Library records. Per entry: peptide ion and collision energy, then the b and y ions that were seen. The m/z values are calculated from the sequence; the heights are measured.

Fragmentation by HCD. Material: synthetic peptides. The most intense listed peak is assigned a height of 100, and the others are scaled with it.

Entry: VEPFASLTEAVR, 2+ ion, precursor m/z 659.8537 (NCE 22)
229.118	8	b2
544.277	2	b5
545.798	100	y10(2+)
575.315	3	y5
610.320	1	y11(2+)
688.399	1	y6
775.431	4	y7
846.468	4	y8
993.536	1	y9
1090.589	9	y10

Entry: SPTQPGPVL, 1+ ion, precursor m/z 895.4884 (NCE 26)
328.223	4	y3
385.245	2	y4
414.198	9	b4
482.297	100	y5
511.251	2	b5
568.273	6	b6
610.356	4	y6
764.394	9	b8
808.456	1	y8

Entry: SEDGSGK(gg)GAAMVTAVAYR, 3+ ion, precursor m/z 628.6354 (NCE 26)
175.119	4	y1
217.082	16	b2
332.109	6	b3
338.182	6	y2
340.690	7	y6(2+)
390.224	6	y7(2+)
409.219	21	y3
487.712	5	b10(2+)
508.288	32	y4
553.233	8	b11(2+)
579.325	39	y5
602.767	5	b12(2+)
680.373	100	y6
704.872	5	y13(2+)
775.322	5	b7
776.899	5	y15(2+)
779.441	35	y7
834.412	24	y16(2+)
903.380	5	b9
910.482	15	y8
974.417	21	b10
981.519	5	y9
1105.458	29	b11
1109.577	8	y11
1204.526	7	b12

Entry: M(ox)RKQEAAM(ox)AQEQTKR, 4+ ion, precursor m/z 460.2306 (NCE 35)
175.119	51	y1
280.652	9	b4(2+)
303.214	25	y2
326.821	15	b8(3+)
331.185	21	y5(2+)
345.174	11	b5(2+)
380.692	24	b6(2+)
395.214	12	y6(2+)
404.262	78	y3
416.211	65	b7(2+)
430.733	35	y7(2+)
489.728	51	b8(2+)
504.251	28	y8(2+)
525.247	21	b9(2+)
532.320	75	y4
539.769	28	y9(2+)
560.297	12	b4
575.288	23	y10(2+)
589.276	10	b10(2+)
661.363	100	y5
789.421	16	y6
860.458	19	y7

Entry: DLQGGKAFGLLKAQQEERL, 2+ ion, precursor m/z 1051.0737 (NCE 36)
229.118	43	b2
288.203	40	y2
357.177	28	b3
414.198	22	b4
417.246	44	y3
471.220	24	b5
494.267	3	b10(2+)
546.288	17	y4
599.315	16	b6
642.867	2	y11(2+)
670.352	62	b7
674.347	24	y5
716.401	9	y12(2+)
751.920	8	y13(2+)
802.405	34	y6
815.967	16	y14(2+)
817.420	16	b8
844.478	16	y15(2+)
872.989	29	y16(2+)
873.442	100	y7
874.442	20	b9
937.018	16	y17(2+)
985.526	11	b18(2+)
987.526	5	b10
993.560	19	y18(2+)
1001.537	79	y8
1100.610	4	b11
1114.621	62	y9
1227.706	18	y10
1228.705	10	b12
1284.727	73	y11
1299.742	2	b13
1431.795	29	y12
1502.833	14	y13

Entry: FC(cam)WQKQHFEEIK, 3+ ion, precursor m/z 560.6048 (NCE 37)
147.113	100	y1
260.197	86	y2
308.106	82	b2
389.239	13	y3
401.708	7	y6(2+)
508.232	10	b7(2+)
518.282	25	y4
529.785	11	y8(2+)
581.766	3	b8(2+)
593.814	5	y9(2+)
646.287	16	b9(2+)
665.350	45	y5
686.854	21	y10(2+)
710.809	9	b10(2+)
750.339	4	b5
766.869	13	y11(2+)
767.351	15	b11(2+)
802.409	48	y6
878.398	9	b6
930.468	16	y7
1015.457	8	b7
1058.563	30	y8
1186.621	8	y9

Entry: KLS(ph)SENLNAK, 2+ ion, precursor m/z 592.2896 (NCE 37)
147.113	85	y1
218.150	95	y2
242.186	100	b2
332.193	80	y3
409.185	5	b3
445.277	31	y4
559.320	33	y5
625.259	10	b5
688.362	18	y6
739.302	46	b6
775.394	49	y7
852.386	23	b7
942.393	8	y8
966.429	10	b8

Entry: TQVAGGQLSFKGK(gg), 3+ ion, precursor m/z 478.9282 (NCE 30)
230.114	100	b2
261.156	17	y1
318.177	19	y2
329.182	27	b3
340.690	2	y5(2+)
397.232	4	y6(2+)
400.219	22	b4
446.272	23	y3
457.241	4	b5
461.261	6	y7(2+)
489.772	4	y8(2+)
514.262	11	b6
518.283	7	y9(2+)
553.801	8	y10(2+)
593.341	33	y4
603.336	7	y11(2+)
642.321	18	b7
680.373	79	y5
793.457	39	y6
921.515	11	y7
978.537	6	y8
1035.558	12	y9
1106.595	2	y10

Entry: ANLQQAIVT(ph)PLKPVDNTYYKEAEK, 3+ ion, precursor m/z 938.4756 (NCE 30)
147.113	8	y1
186.087	100	b2
299.171	55	b3
347.193	10	y3
427.230	18	b4
476.235	13	y4
555.289	19	b5
604.330	9	y5
626.326	21	b6
728.851	53	y12(2+)
739.410	14	b7
767.393	15	y6
792.899	22	y13(2+)
838.478	6	b8
897.967	56	y15(2+)
930.457	19	y7
988.474	7	y16(2+)
1031.504	11	y8
1038.008	21	y17(2+)
1094.551	24	y18(2+)
1130.069	56	y19(2+)
1194.098	13	y20(2+)
1258.128	7	y21(2+)
1314.670	11	y22(2+)
1456.695	56	y12
1584.790	5	y13

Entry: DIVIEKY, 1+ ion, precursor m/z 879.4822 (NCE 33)
229.118	63	b2
310.176	34	y2
328.187	100	b3
439.219	14	y3
441.271	18	b4
552.303	14	y4
570.313	6	b5
651.371	5	y5

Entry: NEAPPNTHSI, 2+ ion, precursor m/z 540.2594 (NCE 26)
244.093	55	b2
315.130	36	b3
383.198	23	y7(2+)
418.717	6	y8(2+)
571.283	1	y5
668.336	10	y6
765.389	100	y7
836.426	30	y8

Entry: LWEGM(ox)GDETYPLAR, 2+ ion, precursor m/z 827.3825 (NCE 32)
175.119	16	y1
246.156	10	y2
300.171	71	b2
359.240	5	y3
429.213	7	b3
456.293	100	y4
486.235	5	b4
613.280	2	y11(2+)
619.356	29	y5
633.270	2	b5
677.801	1	y12(2+)
720.404	29	y6
770.840	4	y13(2+)
849.446	36	y7
964.473	13	y8
1021.495	57	y9
1168.530	8	y10
1225.552	36	y11
1354.594	31	y12